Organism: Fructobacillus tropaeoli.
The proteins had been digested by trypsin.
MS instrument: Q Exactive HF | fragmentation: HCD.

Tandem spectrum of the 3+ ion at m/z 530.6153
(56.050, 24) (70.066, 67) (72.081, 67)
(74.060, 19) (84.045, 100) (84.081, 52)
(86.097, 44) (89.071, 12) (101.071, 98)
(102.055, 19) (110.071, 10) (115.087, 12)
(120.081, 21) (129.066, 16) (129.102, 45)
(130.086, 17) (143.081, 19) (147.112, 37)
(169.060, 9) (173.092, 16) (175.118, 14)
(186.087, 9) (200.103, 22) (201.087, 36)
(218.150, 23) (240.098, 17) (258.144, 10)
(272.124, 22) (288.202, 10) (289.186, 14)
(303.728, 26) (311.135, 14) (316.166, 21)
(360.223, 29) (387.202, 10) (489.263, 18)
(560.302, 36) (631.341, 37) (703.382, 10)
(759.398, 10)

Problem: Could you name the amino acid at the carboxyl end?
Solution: Residue: lysine (K).

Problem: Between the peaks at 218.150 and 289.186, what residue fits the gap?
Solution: The gap equals 71.036 and corresponds to alanine (A), which has a residue mass of 71.037.

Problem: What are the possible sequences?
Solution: KSTPFAAQQAAEAAAK - 0.99

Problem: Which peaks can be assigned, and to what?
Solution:
m/z 147.112: y1
m/z 74.060: y1 2+
m/z 218.150: y2
m/z 289.186: y3
m/z 360.223: y4
m/z 489.263: y5
m/z 560.302: y6
m/z 631.341: y7
m/z 759.398: y8
m/z 703.382: b7
m/z 129.102: y1-H2O
m/z 130.086: y1-NH3
m/z 272.124: int AAE
m/z 316.166: int PFA
m/z 387.202: int PFAA
m/z 70.066: Imm-P
m/z 84.045: Imm-E-H2O
m/z 84.081: Imm-K-NH3
m/z 101.071: Imm-Q
m/z 102.055: Imm-E
m/z 120.081: Imm-F

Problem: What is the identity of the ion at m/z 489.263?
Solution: m/z 489.263 is due to y5, that is, the last 5 residues (EAAAK), charge 1+.

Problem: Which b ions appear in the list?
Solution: b7.